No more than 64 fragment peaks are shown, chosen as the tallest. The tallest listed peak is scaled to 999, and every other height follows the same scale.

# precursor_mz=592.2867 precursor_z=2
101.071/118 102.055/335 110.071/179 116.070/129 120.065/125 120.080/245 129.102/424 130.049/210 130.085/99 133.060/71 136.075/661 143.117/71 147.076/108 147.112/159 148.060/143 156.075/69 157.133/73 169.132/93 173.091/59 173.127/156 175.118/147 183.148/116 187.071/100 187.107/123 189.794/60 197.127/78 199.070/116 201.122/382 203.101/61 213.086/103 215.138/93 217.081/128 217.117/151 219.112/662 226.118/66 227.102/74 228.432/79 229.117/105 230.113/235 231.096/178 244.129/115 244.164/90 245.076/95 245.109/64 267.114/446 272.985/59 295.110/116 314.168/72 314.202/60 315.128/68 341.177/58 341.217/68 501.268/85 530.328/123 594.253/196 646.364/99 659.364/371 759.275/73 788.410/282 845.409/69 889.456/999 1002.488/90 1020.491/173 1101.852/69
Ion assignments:
m/z 175.118: y1 +R
m/z 530.328: y4 +EIL
m/z 659.364: y5 +E
m/z 788.410: y6 +E
m/z 889.456: y7 +T
m/z 1020.491: y8 +M
m/z 295.110: b2 +YM
m/z 1002.488: y8-H2O
m/z 267.114: a2
m/z 102.055: imm. E
m/z 136.075: imm. Y
Top hit: YMTEEEILR, probability 99%
Chemical formula: C51H82N12O18S
Monoisotopic mass: 1182.5591 Da
Mass error: -0.2 ppm
Intensity explained: 36%
Cleavages seen: 6 of 8
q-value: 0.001
Protein match: Uncharacterized protein (GXM18_09365, A0ABX6J6G7)
Protein positions: 7-15
Organism: Blautia producta
Neutral mass: 1182.559 Da
Order not fixed by the main ion series: E6-L8

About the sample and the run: Species: Blautia producta ATCC 27340 = DSM 2950. Enzymatic digestion was performed using trypsin. Which fragmentation method? HCD.